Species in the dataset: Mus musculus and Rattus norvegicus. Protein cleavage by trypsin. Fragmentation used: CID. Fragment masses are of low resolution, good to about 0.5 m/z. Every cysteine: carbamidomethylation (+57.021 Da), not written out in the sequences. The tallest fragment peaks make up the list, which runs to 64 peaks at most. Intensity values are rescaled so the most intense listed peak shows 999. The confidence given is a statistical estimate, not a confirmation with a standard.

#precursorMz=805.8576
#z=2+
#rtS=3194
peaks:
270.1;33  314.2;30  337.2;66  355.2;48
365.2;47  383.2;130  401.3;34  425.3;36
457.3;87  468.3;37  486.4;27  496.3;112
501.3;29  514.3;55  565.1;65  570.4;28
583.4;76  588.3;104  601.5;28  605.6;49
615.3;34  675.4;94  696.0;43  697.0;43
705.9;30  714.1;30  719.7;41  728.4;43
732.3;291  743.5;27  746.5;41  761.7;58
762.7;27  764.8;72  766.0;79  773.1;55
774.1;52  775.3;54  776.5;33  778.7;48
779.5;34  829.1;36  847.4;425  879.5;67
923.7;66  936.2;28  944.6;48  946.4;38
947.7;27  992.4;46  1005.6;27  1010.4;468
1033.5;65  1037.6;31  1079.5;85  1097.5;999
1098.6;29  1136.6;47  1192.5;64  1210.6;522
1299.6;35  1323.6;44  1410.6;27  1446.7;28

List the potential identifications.
EASILSYDGSMYM[+15.9949]K - 95%

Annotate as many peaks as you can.
270.1 [b3-H2O]; 383.2 [b4-H2O]; 401.3 [b4]; 457.3 [y3]; 486.4 [a5]; 496.3 [b5-H2O]; 514.3 [b5]; 583.4 [b6-H2O]; 588.3 [y4]; 601.5 [b6]; 675.4 [y5]; 705.9 [y12²⁺]; 732.3 [y6]; 746.5 [b7-H2O]; 847.4 [y7]; 879.5 [b8]; 992.4 [y8-H2O]; 1005.6 [b10-H2O]; 1010.4 [y8]; 1079.5 [y9-H2O]; 1097.5 [y9]; 1098.6 [y9 iso1]; 1136.6 [b11-H2O]; 1192.5 [y10-H2O]; 1210.6 [y10]; 1299.6 [b12-H2O]; 1323.6 [y11]; 1410.6 [y12]; 1446.7 [b13-H2O]

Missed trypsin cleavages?
None present.

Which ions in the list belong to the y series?
y3, y4, y5, y6, y7, y8, y9, y10, y11 and y12.

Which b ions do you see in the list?
b4, b5, b6 and b8.

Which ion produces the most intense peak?
m/z: 1097.5 | Ion: y9 | Description: the last 9 residues (SYDGSMYMK), charge 1+